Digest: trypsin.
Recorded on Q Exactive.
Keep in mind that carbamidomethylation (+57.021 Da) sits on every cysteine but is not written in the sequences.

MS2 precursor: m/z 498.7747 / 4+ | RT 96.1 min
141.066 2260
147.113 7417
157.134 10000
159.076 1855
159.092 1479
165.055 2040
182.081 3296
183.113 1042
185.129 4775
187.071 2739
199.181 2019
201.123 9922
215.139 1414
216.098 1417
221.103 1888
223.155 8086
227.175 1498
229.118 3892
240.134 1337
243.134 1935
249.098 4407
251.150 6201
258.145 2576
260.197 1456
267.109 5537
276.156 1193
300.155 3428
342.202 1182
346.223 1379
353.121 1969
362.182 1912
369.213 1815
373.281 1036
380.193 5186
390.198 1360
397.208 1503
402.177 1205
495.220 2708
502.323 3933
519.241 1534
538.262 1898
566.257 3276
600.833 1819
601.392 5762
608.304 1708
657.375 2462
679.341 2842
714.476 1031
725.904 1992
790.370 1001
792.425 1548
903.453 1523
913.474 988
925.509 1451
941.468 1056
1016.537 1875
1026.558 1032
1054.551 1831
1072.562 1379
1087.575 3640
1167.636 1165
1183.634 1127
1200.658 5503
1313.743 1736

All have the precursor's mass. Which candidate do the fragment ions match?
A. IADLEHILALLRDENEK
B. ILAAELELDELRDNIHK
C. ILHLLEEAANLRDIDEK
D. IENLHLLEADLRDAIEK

IADLEHILALLRDENEK (A). The b and y ion matches total 17 for A, 2 for B, 3 for C and 3 for D.

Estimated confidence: 99%
Fragment matches:
147.113 → y1
276.156 → y2
390.198 → y3
519.241 → y4
790.370 → y6
903.453 → y7
1016.537 → y8
1087.575 → y9
1200.658 → y10
600.833 → y10^2+
1313.743 → y11
657.375 → y11^2+
725.904 → y12^2+
185.129 → b2
300.155 → b3
679.341 → b6
792.425 → b7
258.145 → y2-H2O
1183.634 → y10-NH3
157.134 → a2
362.182 → internal-LEH-H2O
380.193 → internal-LEH
495.220 → internal-DLEH